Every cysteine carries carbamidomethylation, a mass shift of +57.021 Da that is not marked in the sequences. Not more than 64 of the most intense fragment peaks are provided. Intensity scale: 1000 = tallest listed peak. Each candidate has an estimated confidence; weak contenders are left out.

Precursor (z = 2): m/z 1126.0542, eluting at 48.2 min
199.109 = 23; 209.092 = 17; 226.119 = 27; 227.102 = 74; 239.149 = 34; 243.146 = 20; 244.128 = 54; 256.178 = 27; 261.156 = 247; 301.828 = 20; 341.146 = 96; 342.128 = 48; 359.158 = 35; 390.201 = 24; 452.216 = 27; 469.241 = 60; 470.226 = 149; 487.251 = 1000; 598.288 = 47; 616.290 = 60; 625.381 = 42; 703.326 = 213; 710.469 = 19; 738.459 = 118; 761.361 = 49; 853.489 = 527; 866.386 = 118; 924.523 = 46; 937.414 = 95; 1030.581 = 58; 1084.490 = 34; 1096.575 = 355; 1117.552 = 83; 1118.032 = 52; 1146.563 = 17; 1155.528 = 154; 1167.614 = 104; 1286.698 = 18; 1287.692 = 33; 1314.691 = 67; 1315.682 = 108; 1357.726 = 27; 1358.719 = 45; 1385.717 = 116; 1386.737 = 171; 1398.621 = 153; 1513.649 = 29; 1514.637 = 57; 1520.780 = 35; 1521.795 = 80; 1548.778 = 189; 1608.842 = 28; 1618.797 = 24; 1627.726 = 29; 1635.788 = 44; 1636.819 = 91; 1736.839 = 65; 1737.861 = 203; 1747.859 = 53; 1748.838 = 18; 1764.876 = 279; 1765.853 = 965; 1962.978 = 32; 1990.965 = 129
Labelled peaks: 199.11 [int EP-CO], 209.09 [int EP-H2O], 227.10 [int EP], 239.15 [b(2)-NH3], 243.15 [y(2)-H2O], 244.13 [y(2)-NH3], 256.18 [b(2)], 261.16 [y(2)], 341.15 [int PEN], 390.20 [y(3)], 469.24 [y(4)-H2O], 470.23 [y(4)-NH3], 487.25 [y(4)], 598.29 [y(5)-H2O], 616.29 [y(5)], 625.38 [b(5)], 703.33 [y(6)], 710.47 [a(6)], 738.46 [b(6)], 853.49 [b(7)], 866.39 [y(7)], 924.52 [b(8)], 937.41 [y(8)], 1084.49 [y(9)], 1096.58 [b(10)], 1117.55 [p-NH3^2], 1155.53 [y(10)], 1167.61 [b(11)], 1314.69 [b(12)], 1357.73 [a(13)], 1385.72 [b(13)], 1398.62 [y(13)], 1513.65 [y(14)], 1520.78 [a(14)], 1548.78 [b(14)], 1618.80 [b(15)-NH3], 1635.79 [b(15)], 1747.86 [b(16)-NH3], 1764.88 [b(16)], 1990.97 [b(18)]
Suggested sequence: VRQQLIDAGDAFAYSEPENK, 99%
PTMs: none; Elemental formula: C98H151N27O34; Monoisotopic mass: 2250.0917 Da; Precursor error: +1.0 ppm; Bonds covered: 14 of 19; Source protein: leucine--tRNA ligase (SMACR_08166, A0A8S8ZKG9); Residues: 531-550; Precursor neutral mass: 2250.094 Da

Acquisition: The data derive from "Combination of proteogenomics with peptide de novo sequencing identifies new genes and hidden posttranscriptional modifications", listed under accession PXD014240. The biological source of the sample is Sordaria macrospora. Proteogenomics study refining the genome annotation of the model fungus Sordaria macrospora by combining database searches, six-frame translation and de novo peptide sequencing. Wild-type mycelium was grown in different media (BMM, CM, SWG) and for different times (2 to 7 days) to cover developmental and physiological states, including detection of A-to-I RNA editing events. The peptides come from proteins digested with trypsin.